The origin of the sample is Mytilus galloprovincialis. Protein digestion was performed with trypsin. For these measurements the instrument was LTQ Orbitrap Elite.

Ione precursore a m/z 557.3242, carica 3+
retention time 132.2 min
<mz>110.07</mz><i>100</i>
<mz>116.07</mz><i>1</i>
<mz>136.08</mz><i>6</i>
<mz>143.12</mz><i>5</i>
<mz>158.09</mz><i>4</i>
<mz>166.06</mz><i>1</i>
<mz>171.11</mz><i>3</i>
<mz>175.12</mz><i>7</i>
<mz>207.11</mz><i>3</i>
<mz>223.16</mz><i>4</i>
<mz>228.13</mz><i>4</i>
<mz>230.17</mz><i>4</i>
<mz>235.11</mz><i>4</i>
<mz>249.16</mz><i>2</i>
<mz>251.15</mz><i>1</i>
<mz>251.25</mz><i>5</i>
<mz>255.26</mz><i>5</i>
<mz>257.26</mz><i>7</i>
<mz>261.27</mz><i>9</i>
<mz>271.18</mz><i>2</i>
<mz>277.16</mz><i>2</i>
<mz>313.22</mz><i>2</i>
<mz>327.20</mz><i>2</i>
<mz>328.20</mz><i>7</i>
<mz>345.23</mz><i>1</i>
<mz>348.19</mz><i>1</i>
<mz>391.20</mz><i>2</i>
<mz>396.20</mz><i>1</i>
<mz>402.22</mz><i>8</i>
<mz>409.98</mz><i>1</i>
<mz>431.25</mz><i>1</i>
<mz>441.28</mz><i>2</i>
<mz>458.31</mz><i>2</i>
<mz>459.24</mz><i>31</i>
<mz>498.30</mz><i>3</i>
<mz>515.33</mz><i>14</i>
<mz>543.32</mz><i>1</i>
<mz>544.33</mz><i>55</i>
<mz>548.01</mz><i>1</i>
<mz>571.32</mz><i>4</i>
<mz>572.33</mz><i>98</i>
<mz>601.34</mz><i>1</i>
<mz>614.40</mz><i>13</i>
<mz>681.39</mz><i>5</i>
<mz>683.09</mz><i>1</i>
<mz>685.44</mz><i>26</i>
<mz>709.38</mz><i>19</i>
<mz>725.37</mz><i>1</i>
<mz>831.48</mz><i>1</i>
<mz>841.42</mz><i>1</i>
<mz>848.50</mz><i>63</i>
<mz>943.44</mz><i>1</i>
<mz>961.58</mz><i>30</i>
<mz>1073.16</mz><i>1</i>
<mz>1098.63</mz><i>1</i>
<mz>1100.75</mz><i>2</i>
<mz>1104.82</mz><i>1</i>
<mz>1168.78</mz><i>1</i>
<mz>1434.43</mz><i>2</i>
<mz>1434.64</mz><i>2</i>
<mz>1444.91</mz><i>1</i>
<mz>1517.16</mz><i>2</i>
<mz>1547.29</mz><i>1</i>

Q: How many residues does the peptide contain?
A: 14 residues in total.

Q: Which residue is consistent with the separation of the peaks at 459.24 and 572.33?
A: Difference 113.09, in line with leucine or isoleucine (L/I) (residue mass 113.08).

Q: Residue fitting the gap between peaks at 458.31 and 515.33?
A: The two peaks differ by 57.02; this matches glycine (G), residue mass 57.02.

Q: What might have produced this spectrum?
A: (tmt)-GDGIHIYAVGIGLR
How sure: 0.99
Other candidates: nothing close

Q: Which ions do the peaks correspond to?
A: 110.07 is imm H; 136.08 is imm Y; 143.12 is internal GI-CO; 158.09 is y1-NH3; 171.11 is internal GI; 175.12 is y1; 207.11 is internal YA-CO; 223.16 is internal IH-CO; 228.13 is internal AVG; 230.17 is whole tag; 235.11 is internal YA; 249.16 is internal IY-CO; 251.15 is internal IH; 271.18 is y2-NH3; 277.16 is internal IY; 327.20 is internal VGIG; 328.20 is y3-NH3; 345.23 is y3; 348.19 is internal IYA; 391.20 is internal YAVG; 402.22 is b2; 431.25 is a3; 441.28 is y4-NH3; 458.31 is y4; 459.24 is b3; 498.30 is y5-NH3; 515.33 is y5; 544.33 is a4; 572.33 is b4; 614.40 is y6; 681.39 is a5; 685.44 is y7; 709.38 is b5; 831.48 is y8-NH3; 848.50 is y8; 961.58 is y9

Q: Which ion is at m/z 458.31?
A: m/z 458.31 = y4; the last 4 residues (IGLR), charge 1+.